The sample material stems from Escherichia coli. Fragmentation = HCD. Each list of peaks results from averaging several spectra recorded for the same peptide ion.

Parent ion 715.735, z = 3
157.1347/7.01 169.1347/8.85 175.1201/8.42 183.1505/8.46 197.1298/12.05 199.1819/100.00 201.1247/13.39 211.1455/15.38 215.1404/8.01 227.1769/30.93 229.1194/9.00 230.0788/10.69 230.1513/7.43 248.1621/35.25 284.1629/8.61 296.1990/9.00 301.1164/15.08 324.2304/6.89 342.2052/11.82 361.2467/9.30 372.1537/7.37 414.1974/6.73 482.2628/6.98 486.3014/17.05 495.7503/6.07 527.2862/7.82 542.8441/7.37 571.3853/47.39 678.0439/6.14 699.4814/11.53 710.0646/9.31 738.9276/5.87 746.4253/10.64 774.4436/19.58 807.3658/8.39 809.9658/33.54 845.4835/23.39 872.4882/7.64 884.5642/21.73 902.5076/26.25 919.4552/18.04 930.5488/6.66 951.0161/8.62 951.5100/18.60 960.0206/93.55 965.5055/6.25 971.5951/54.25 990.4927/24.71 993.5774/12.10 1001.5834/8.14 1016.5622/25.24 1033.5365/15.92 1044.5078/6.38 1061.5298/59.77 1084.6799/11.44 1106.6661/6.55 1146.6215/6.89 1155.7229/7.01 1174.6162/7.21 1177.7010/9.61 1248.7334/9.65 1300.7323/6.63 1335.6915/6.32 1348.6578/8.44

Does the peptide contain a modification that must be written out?
Yes, specifically a sodium ion in place of a proton on D8.

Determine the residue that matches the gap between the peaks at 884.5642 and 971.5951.
The observed gap, 87.0309, agrees with the residue mass of serine (S), 87.0320.

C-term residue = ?
It is lysine (K).

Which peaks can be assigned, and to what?
int PL-CO at 183.1505; int IT-H2O at 197.1298; a2 at 199.1819; int IS at 201.1247; int PL at 211.1455; int IT at 215.1404; b2 at 227.1769; int LD at 229.1194; int DN at 230.0788; y2-H2O at 230.1513; y2 at 248.1621; int DNA at 301.1164; int PLI at 324.2304; b3 at 342.2052; y3 at 361.2467; int DNAA at 372.1537; int LDNA at 414.1974; y9^2 at 486.3014; b5 at 527.2862; y10^2 at 542.8441; y5 at 571.3853; y20^3 at 678.0439; y6 at 699.4814; parent-NH3^3 at 710.0646; y14^2 at 738.9276; y15^2 at 774.4436; y16^2 at 809.9658; y17^2 at 845.4835; y8 at 884.5642; y18^2 at 902.5076; b9 at 919.4552; y19-H2O^2 at 951.0161; y19-NH3^2 at 951.5100; y19^2 at 960.0206; y9 at 971.5951; b10 at 990.4927; y20^2 at 1016.5622; a11 at 1033.5365; b11-NH3 at 1044.5078; b11 at 1061.5298; y10 at 1084.6799; a12 at 1146.6215; y11 at 1155.7229; b12 at 1174.6162

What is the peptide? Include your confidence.
LLDNAAADLAAISGQKPLITK and a sodium ion in place of a proton (+21.982 Da), position not fixed by the fragments [confident]